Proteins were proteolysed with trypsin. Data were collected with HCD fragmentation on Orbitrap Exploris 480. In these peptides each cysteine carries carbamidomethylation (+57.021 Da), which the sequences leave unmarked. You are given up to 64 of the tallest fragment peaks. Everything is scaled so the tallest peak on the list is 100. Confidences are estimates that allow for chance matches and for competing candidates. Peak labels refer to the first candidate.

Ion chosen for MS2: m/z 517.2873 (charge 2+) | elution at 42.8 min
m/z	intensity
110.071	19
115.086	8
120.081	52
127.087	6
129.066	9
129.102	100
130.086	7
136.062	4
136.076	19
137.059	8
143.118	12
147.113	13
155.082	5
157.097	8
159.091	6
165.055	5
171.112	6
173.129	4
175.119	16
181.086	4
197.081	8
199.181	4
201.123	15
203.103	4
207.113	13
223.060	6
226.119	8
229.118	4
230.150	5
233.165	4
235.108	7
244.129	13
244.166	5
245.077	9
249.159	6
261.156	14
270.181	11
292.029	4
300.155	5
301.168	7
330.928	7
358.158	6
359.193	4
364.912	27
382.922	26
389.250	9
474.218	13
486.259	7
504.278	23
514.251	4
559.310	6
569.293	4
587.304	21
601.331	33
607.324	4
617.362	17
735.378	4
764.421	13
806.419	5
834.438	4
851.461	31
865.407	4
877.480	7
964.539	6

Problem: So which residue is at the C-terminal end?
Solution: Arginine, i.e. R.

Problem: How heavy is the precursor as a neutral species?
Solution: Multiplying (m/z − 1.00728) by 2 gives a neutral mass of 1032.560 Da.

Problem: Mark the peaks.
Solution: 175.119 y1+ +R, 504.278 y4+ +ESI, 601.331 y5+ +P, 301.168 y5++, 877.480 y7+ +LY, 157.097 b2+ +GV, 270.181 b3+ +L, 244.129 y4-NH3++, 129.102 a2+, 136.076 imm. Y

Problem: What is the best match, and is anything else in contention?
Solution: GVLYPESIR (probable)

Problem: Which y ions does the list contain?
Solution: y1, y4, y5 and y7.

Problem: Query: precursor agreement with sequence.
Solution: Expected m/z 517.2875; deviation -0.3 ppm.

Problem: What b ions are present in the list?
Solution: b2 and b3.

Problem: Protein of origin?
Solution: BnaC03g27860D protein (BnaC03g27860D, A0A078H997, Brassica napus), residues 331 to 339.